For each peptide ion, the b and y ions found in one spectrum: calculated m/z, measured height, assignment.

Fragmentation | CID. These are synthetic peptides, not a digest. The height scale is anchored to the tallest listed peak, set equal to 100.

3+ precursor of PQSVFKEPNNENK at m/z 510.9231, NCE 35
147.113,0.8 y1
195.603,4.1 y3++
226.119,30.5 b2
261.156,16.6 y2
313.151,5.6 b3
344.195,0.7 b6++
358.172,25.6 y6++
390.198,4.1 y3
408.716,15.9 b7++
412.219,5.1 b4
422.693,1.4 y7++
457.243,2.8 b8++
486.741,5.1 y8++
514.264,0.2 b9++
559.287,9.1 b5
560.275,15.8 y9++
571.285,1.2 b10++
609.809,14.5 y10++
618.284,7.3 y5
635.807,12.3 b11++
653.325,100.0 y11++
687.382,6.9 b6
692.828,9.2 b12++
715.337,41.6 y6
717.355,24.1 y12++
816.425,4.5 b7
844.380,8.9 y7
913.478,0.2 b8
972.474,1.5 y8
1027.521,0.7 b9
1119.543,0.7 y9
1218.611,0.1 y10
1270.606,0.1 b11

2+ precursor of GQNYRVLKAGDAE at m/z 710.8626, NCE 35
219.098,2.6 y2
295.643,0.9 y6++
300.130,2.0 b3
334.124,1.0 y3
352.185,0.2 y7++
359.685,0.2 b6++
391.146,2.0 y4
401.719,1.1 y8++
416.227,0.9 b7++
462.183,13.2 y5
463.194,13.3 b4
479.769,0.4 y9++
480.275,5.2 b8++
561.301,3.2 y10++
590.278,30.6 y6
601.817,75.9 b11++
618.323,6.1 y11++
619.295,25.9 b5
637.336,14.3 b12++
682.352,1.4 y12++
703.362,1.0 y7
718.363,14.8 b6
802.430,6.3 y8
831.447,100.0 b7
958.532,6.8 y9
959.542,85.4 b8
1030.579,21.2 b9
1087.601,3.8 b10
1121.595,3.7 y10
1202.628,2.9 b11
1235.638,6.3 y11
1273.665,0.6 b12
1363.696,0.1 y12

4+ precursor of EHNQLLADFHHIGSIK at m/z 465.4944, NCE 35
147.113,0.1 y1
174.118,0.1 y3++
191.079,0.1 b3++
255.109,0.6 b4++
259.171,0.3 y5++
260.197,0.1 y2
267.109,0.3 b2
311.651,4.4 b5++
313.512,1.1 y8+++
327.700,0.4 y6++
347.229,0.4 y3
351.854,0.9 y9+++
368.193,7.4 b6++
375.533,8.5 y10+++
381.152,0.9 b3
396.230,1.2 y7++
403.711,2.5 b7++
404.250,2.5 y4
413.228,10.2 y11+++
448.214,0.4 b11+++
450.922,1.6 y12+++
469.764,2.8 y8++
485.909,0.2 b12+++
493.609,1.3 y13+++
509.210,6.1 b4
517.334,0.5 y5
527.277,9.9 y9++
531.623,1.6 y14+++
533.927,0.1 b14+++
534.759,0.2 b9++
562.796,100.0 y10++
571.622,0.7 b15+++
577.309,0.7 y15+++
603.289,0.2 b10++
619.338,52.6 y11++
622.294,8.8 b5
654.393,1.0 y6
675.880,1.7 y12++
728.360,0.1 b12++
735.378,1.2 b6
791.452,0.2 y7
806.416,0.1 b7
865.460,0.1 y15++
921.442,0.1 b8
938.521,0.1 y8
1053.548,0.1 y9

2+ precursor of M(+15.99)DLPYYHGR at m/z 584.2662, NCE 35
175.119,0.6 y1
232.140,4.8 y2
263.070,23.4 b2
266.635,0.7 y4++
348.167,2.7 y5++
369.199,10.4 y3
376.154,34.8 b3
396.693,12.2 y6++
453.235,41.6 y7++
468.700,0.1 b7++
473.206,1.0 b4
497.210,0.3 b8++
510.749,0.5 y8++
532.263,8.9 y4
636.270,1.6 b5
695.326,6.0 y5
792.379,100.0 y6
799.333,2.2 b6
905.463,9.6 y7
936.392,6.1 b7
993.413,0.8 b8
1020.490,1.0 y8

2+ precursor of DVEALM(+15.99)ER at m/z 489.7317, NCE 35
175.119,2.3 y1
215.103,40.2 b2
282.644,1.5 y4++
304.162,14.1 y2
318.163,0.3 y5++
344.145,22.9 b3
382.684,33.5 y6++
415.182,27.7 b4
432.218,2.1 y7++
451.197,38.0 y3
528.266,19.8 b5
564.281,41.8 y4
635.318,59.8 y5
675.302,9.9 b6
764.361,100.0 y6
804.344,3.7 b7
863.429,0.1 y7

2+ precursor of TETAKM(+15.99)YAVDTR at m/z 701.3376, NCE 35
231.098,4.8 b2
276.167,100.0 y2
332.145,3.2 b3
339.660,0.4 b6++
391.194,8.2 y3
403.182,4.3 b4
421.192,0.9 b7++
436.203,0.1 y7++
456.710,2.0 b8++
490.262,8.0 y4
500.250,6.0 y8++
506.244,1.8 b9++
531.277,6.2 b5
535.769,6.9 y9++
561.299,10.1 y5
563.758,3.0 b10++
586.292,36.1 y10++
614.282,6.1 b11++
650.814,2.5 y11++
678.313,16.7 b6
724.362,28.4 y6
841.376,5.0 b7
871.398,34.5 y7
912.413,6.5 b8
999.493,12.7 y8
1011.482,11.0 b9
1070.530,7.0 y9
1126.509,92.9 b10
1171.578,5.4 y10
1227.556,1.9 b11

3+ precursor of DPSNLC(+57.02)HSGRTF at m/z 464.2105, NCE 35
166.086,4.0 y1
212.121,0.5 y3++
213.087,23.8 b2
267.134,0.8 y2
284.148,0.8 y5++
300.119,7.4 b3
352.677,11.7 y6++
412.671,4.6 b7++
414.162,6.2 b4
432.693,86.6 y7++
456.187,6.9 b8++
480.257,8.7 y4
489.235,26.8 y8++
527.246,5.5 b5
546.256,47.9 y9++
562.749,5.6 b10++
567.289,11.6 y5
589.772,100.0 y10++
613.273,4.6 b11++
638.299,9.6 y11++
687.277,1.6 b6
704.347,3.0 y6
824.336,0.2 b7
864.378,0.9 y7
977.462,0.1 y8

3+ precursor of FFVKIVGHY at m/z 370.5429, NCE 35
160.074,0.1 y2++
182.081,3.8 y1
238.119,2.1 y4++
261.657,0.5 b4++
295.144,23.5 b2
318.199,2.5 b5++
319.140,1.3 y2
358.708,5.6 y6++
376.162,5.6 y3
394.213,2.6 b3
396.244,0.1 b7++
408.242,100.0 y7++
464.774,3.4 b8++
475.230,10.7 y4
481.777,47.9 y8++
522.307,2.3 b4
588.314,9.6 y5
635.392,1.7 b5
716.409,1.4 y6
734.460,0.2 b6
791.481,0.4 b7
815.477,0.1 y7

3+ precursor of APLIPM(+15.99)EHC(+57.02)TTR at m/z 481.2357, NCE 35
169.097,6.5 b2
175.119,1.1 y1
189.111,0.3 y3++
269.126,0.3 y4++
276.167,0.6 y2
282.181,9.1 b3
337.656,0.6 y5++
377.214,0.3 y3
395.265,17.2 b4
402.177,0.9 y6++
453.231,15.0 b8++
475.695,1.4 y7++
492.318,4.4 b5
524.221,100.0 y8++
533.246,0.4 b9++
537.245,1.6 y4
580.763,34.9 y9++
583.770,0.3 b10++
637.305,92.5 y10++
674.304,0.6 y5
685.831,11.6 y11++
768.396,0.9 b7
803.346,0.9 y6
905.455,0.2 b8
950.382,0.2 y7
1047.435,1.7 y8

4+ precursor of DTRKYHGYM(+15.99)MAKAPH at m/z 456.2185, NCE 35
156.077,60.6 y1
175.104,1.5 y5+++
187.095,6.3 b3++
217.082,5.3 b2
222.119,0.6 b5+++
226.634,7.5 y4++
251.143,5.6 b4++
253.130,36.9 y2
262.153,7.2 y5++
322.151,5.4 y8+++
324.167,32.0 y3
327.673,6.2 y6++
332.674,9.1 b5++
341.158,11.2 y9+++
341.167,11.2 b8+++
373.183,11.0 b3
390.178,20.5 b9+++
401.191,100.0 y7++
401.204,100.0 b6++
429.714,79.7 b7++
433.858,25.4 b10+++
482.723,14.5 y8++
483.897,11.0 y12+++
500.236,9.1 b12+++
501.278,27.7 b4
511.233,100.0 y9++
511.246,100.0 b8++
523.299,27.9 y5
556.266,55.3 b14+++
569.613,17.3 y14+++
579.763,25.7 y10++
584.764,48.9 b9++
650.284,15.1 b10++
654.339,17.4 y6
661.294,4.5 y11++
664.341,6.9 b5
685.803,24.3 b11++
725.342,1.5 y12++
749.850,4.7 b12++
785.369,7.7 b13++
801.375,3.0 y7
801.400,3.0 b6
803.393,1.4 y13++
858.422,0.8 b7
964.438,0.8 y8
1021.459,0.5 y9
1021.485,0.5 b8

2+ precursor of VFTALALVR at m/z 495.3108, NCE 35
175.119,5.5 y1
247.144,31.2 b2
274.187,18.2 y2
286.200,0.6 y5++
321.719,0.1 y6++
348.192,10.8 b3
372.242,3.5 y7++
387.271,21.9 y3
419.229,7.4 b4
445.777,2.1 y8++
458.309,36.2 y4
532.313,19.1 b5
571.393,26.1 y5
603.350,15.2 b6
642.430,19.2 y6
716.434,14.4 b7
743.477,100.0 y7
815.503,7.2 b8
890.546,1.8 y8

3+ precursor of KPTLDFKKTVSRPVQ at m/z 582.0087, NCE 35
226.155,4.6 b2
246.145,0.2 y2
278.160,0.1 b5++
327.203,0.5 b3
343.198,2.7 y3
343.203,2.7 y6++
393.727,0.2 y7++
415.742,1.9 b7++
440.287,2.2 b4
457.775,20.8 y8++
479.790,17.4 b8++
499.299,3.9 y4
521.822,5.9 y9++
530.313,4.8 b9++
555.314,22.5 b5
586.331,5.3 y5
595.356,19.9 y10++
623.364,2.0 b11++
652.870,2.2 y11++
685.399,15.9 y6
701.414,5.2 b12++
702.382,6.3 b6
709.412,4.0 y12++
759.936,21.0 y13++
786.447,37.1 y7
799.475,29.2 b14++
808.462,100.0 y14++
830.477,17.2 b7
914.542,7.8 y8
958.572,0.5 b8
1042.637,0.3 y9
1158.688,0.1 b10
1189.705,0.3 y10
1417.816,0.1 y12

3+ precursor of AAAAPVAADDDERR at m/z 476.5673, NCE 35
143.081,2.9 b2
166.114,0.2 y2++
175.119,0.1 y1
214.119,4.7 b3
230.635,0.3 y3++
285.156,7.4 b4
288.148,0.1 y4++
331.220,0.1 y2
345.662,0.3 y5++
382.208,4.2 b5
403.175,0.2 y6++
438.694,0.3 y7++
460.263,0.2 y3
523.747,0.4 y9++
552.314,0.1 b7
572.273,32.6 y10++
575.290,0.1 y4
607.792,13.3 y11++
623.351,0.1 b8
627.291,0.1 b13++
643.310,100.0 y12++
678.829,3.2 y13++
690.317,0.2 y5
738.378,0.1 b9
968.432,0.1 b11
1097.475,0.1 b12